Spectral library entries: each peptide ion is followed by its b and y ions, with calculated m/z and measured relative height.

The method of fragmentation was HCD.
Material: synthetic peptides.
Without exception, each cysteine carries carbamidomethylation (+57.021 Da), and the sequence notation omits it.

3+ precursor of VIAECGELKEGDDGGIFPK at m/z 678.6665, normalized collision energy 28
147.11 52 y1
213.16 206 b2
244.17 128 y2
284.20 52 b3
391.23 34 y3
413.24 22 b4
581.79 23 y11 2+
618.36 38 y6
638.33 27 y12 2+
731.36 72 y14 2+
733.39 24 y7
811.38 199 y15 2+
848.41 33 y8
875.90 157 y16 2+
905.44 40 y9
911.42 999 y17 2+
967.96 98 y18 2+
1034.48 27 y10
1162.57 21 y11
1275.66 18 y12

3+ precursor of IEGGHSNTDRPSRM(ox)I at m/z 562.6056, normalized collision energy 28
243.13 189 b2
357.18 27 b4
388.22 76 y6 2+
534.25 38 b10 2+
553.27 26 y9 2+
596.79 129 y10 2+
665.32 58 y11 2+
693.83 63 y12 2+
722.34 999 y13 2+
786.86 420 y14 2+

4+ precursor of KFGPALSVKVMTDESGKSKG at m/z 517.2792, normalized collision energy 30
204.13 198 y2
238.65 150 y5 2+
276.17 156 b2
282.16 637 y6 2+
291.17 361 y3
333.19 80 b3
346.68 384 y7 2+
404.20 170 y8 2+
419.26 187 y4
422.88 189 y12 3+
454.72 263 y9 2+
455.91 88 y13 3+
476.28 672 y5
501.28 635 b5
514.32 211 b10 2+
520.24 514 y10 2+
563.31 999 y6
569.77 469 y11 2+
578.64 859 y17 3+
579.84 163 b11 2+
597.65 680 y18 3+
614.37 387 b6
630.36 79 b12 2+
633.82 574 y12 2+
646.67 302 y19 3+
687.88 743 b13 2+
692.36 334 y7
701.40 196 b7
726.87 900 y14 2+
752.40 115 b14 2+
783.41 547 y15 2+
800.47 345 b8
807.38 383 y8
818.93 363 y16 2+
867.46 219 y17 2+
895.97 131 y18 2+
908.43 371 y9
1039.47 271 y10
1138.54 170 y11

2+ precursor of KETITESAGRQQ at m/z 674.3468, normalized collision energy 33
147.08 55 y1
258.14 252 b2
275.14 30 y2
359.19 185 b3
431.24 33 y3
438.71 10 y8 2+
472.28 158 b4
488.26 194 y4
537.28 50 b10 2+
559.29 187 y5
573.32 53 b5
601.31 150 b11 2+
646.33 549 y6
702.37 82 b6
775.37 394 y7
789.40 26 b7
860.44 40 b8
876.42 999 y8
917.46 14 b9
989.50 276 y9
1073.56 80 b10
1090.55 605 y10
1219.59 303 y11

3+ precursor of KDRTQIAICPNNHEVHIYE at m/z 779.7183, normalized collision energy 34
148.06 245 y1
244.13 59 b2
311.12 999 y2
315.17 74 b5 2+
371.71 240 b6 2+
395.19 107 y6 2+
400.23 75 b3
407.23 671 b7 2+
424.21 36 y3
463.77 336 b8 2+
543.79 194 b9 2+
561.27 138 y4
626.29 83 y10 2+
629.34 417 b5
649.34 37 b11 2+
660.34 56 y5
706.36 90 b12 2+
742.42 187 b6
774.89 190 b13 2+
789.38 89 y6
813.46 483 b7
839.41 741 b14 2+
888.94 774 b15 2+
926.54 378 b8
957.47 535 b16 2+
1014.02 83 b17 2+
1040.48 43 y8
1086.57 73 b9
1251.58 106 y10

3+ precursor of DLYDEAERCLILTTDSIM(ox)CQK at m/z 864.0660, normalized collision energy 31
147.11 218 y1
229.12 503 b2
392.18 150 b3
435.20 580 y3
496.72 83 b8 2+
499.72 74 y8 2+
576.73 600 b9 2+
582.24 575 y4
633.28 254 b10 2+
689.82 80 b11 2+
695.32 215 y5
782.35 678 y6
796.88 105 b13 2+
897.38 950 y7
992.43 111 b8
998.43 900 y8
1099.48 920 y9
1100.01 228 y18 2+
1152.46 623 b9
1181.54 172 y19 2+
1212.56 733 y10
1265.55 999 b10
1378.63 904 b11
1491.71 330 b12

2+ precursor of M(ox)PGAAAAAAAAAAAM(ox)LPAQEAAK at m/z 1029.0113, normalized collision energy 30
147.11 47 y1
245.10 214 b2
289.19 67 y3
302.12 52 b3
373.15 334 b4
418.23 53 y4
444.19 418 b5
515.23 378 b6
546.29 66 y5
586.27 363 b7
657.30 369 b8
714.38 999 y7
728.34 343 b9
799.38 319 b10
827.46 236 y8
870.41 185 b11
941.45 77 b12
974.50 202 y9
1012.49 147 b13
1045.53 282 y10
1116.57 387 y11
1187.61 473 y12
1258.65 511 y13
1329.68 436 y14
1400.72 455 y15
1471.76 376 y16
1542.79 204 y17
1613.83 199 y18
1684.87 56 y19

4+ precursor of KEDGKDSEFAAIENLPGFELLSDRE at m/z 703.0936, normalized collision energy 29
148.06 198 y1
304.16 114 y2
310.16 19 y5 2+
366.70 32 y6 2+
373.17 90 b3
419.19 132 y3
445.20 14 b8 2+
474.22 33 b13 3+
504.75 21 y8 2+
506.22 692 y4
549.93 36 b15 3+
554.25 63 b10 2+
558.29 23 b5
581.79 999 y10 2+
582.28 722 b16 3+
589.77 322 b11 2+
601.29 22 b17 3+
619.30 593 y5
638.33 34 y11 2+
646.31 291 b12 2+
693.33 14 b19 3+
710.83 289 b13 2+
732.39 353 y6
760.35 40 b7
767.85 710 b14 2+
824.40 404 b15 2+
861.43 245 y7
901.43 92 b17 2+
974.97 51 b18 2+
1008.50 64 y8
1039.49 118 b19 2+
1065.52 149 y9
1096.03 41 b20 2+
1107.50 41 b10
1162.57 388 y10
1178.53 39 b11
1291.62 24 b12

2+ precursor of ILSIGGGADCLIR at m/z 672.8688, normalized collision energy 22
175.12 68 y1
227.18 375 b2
288.20 29 y2
314.21 266 b3
401.29 14 y3
427.29 92 b4
459.73 63 y9 2+
484.31 85 b5
516.27 91 y10 2+
541.33 23 b6
559.78 503 y11 2+
561.32 43 y4
598.36 13 b7
616.33 138 y12 2+
669.39 14 b8
676.34 90 y5
747.38 56 y6
784.42 15 b9
804.40 127 y7
861.42 316 y8
918.45 999 y9
944.45 6 b10
1031.53 191 y10
1057.53 13 b11
1118.56 503 y11
1170.62 20 b12
1231.65 17 y12

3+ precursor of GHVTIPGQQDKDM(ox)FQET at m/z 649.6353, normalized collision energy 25
120.07 493 y1
195.09 520 b2
249.11 316 y2
294.16 435 b3
303.17 74 b6 2+
331.68 44 b7 2+
395.20 353 b4
395.71 177 b8 2+
459.74 93 b9 2+
508.29 999 b5
517.26 14 b10 2+
579.24 37 y9 2+
581.30 14 b11 2+
605.34 25 b6
638.82 110 b12 2+
662.36 124 b7
712.34 564 b13 2+
720.31 86 y12 2+
785.87 348 b14 2+
790.42 126 b8
849.90 354 b15 2+
914.42 164 b16 2+
918.48 30 b9
1029.42 59 y8
1033.51 31 b10
1157.48 42 y9
1161.60 11 b11

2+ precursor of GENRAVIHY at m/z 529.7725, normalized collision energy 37
182.08 40 y1
187.07 22 b2
229.11 2 b4 2+
264.63 7 b5 2+
314.16 19 b6 2+
319.14 464 y2
432.22 30 y3
436.74 44 y7 2+
439.24 82 b8 2+
457.22 89 b4
501.26 10 y8 2+
528.25 129 b5
531.29 7 y4
602.33 15 y5
627.32 644 b6
740.40 999 b7
872.47 12 y7
877.46 35 b8

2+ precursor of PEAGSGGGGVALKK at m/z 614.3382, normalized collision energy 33
147.11 189 y1
227.10 999 b2
275.21 201 y2
298.14 359 b3
355.16 79 b4
388.29 105 y3
442.19 86 b5
459.33 121 y4
465.77 45 y11 2+
501.29 190 y12 2+
565.81 104 y13 2+
670.28 58 b9
672.44 58 y7
729.46 111 y8
769.35 63 b10
786.48 301 y9
840.38 108 b11
873.52 188 y10
930.54 423 y11
953.47 88 b12
1001.57 886 y12
1081.56 48 b13
1130.62 240 y13

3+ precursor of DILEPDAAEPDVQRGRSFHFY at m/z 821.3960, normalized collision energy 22
182.08 38 y1
229.12 284 b2
342.20 357 b3
471.24 324 b4
568.30 21 b5
648.83 22 y10 2+
754.87 34 y12 2+
854.91 56 y14 2+
890.43 78 y15 2+
947.95 16 y16 2+
996.47 999 y17 2+
1060.99 127 y18 2+
1117.53 89 y19 2+